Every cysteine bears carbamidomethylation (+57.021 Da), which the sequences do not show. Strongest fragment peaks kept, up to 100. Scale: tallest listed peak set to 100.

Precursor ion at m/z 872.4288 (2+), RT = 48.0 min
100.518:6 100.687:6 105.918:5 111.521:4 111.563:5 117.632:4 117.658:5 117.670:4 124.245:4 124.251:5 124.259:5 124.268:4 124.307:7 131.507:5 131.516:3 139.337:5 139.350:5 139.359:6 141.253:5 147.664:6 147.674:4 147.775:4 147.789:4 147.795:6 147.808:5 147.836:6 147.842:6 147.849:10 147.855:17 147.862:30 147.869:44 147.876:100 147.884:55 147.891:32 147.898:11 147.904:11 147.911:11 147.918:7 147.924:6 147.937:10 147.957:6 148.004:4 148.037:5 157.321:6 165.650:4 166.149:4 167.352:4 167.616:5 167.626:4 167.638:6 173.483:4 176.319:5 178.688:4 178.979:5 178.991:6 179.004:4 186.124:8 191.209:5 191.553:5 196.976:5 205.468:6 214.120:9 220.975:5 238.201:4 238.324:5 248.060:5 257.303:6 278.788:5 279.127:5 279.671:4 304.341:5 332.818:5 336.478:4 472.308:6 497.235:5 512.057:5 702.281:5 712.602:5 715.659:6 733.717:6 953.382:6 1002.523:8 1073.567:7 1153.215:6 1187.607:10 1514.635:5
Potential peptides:
- NVDDLNADEVNEIRK: 90%
Modifications: none | Formula: C71H118N22O29 | Precursor mass error: -0.3 ppm | Species: Nitratidesulfovibrio vulgaris | Neutral mass: 1742.843 Da | Residues whose order the peaks leave open: N1-V2, D3-L5, D8-K15
Peak identities: 1002.52: y8, 1073.57: y9, 1187.61: y10, 214.12: b2, 186.12: a2

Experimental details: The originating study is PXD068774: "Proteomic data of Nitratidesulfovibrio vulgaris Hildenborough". Sample species: Nitratidesulfovibrio vulgaris str. Hildenborough. Sample details: strain: Hildenborough DSM 644; material: whole cell pellet; treatment: no sulfamethoxazole; dose: 0 µM; medium: hydrogen, acetate, sulfate; time: day 31, late stationary phase; extract: tryptic digest of crude extract. Protease: trypsin. Tandem mass spectra were obtained on Orbitrap Fusion by means of HCD fragmentation.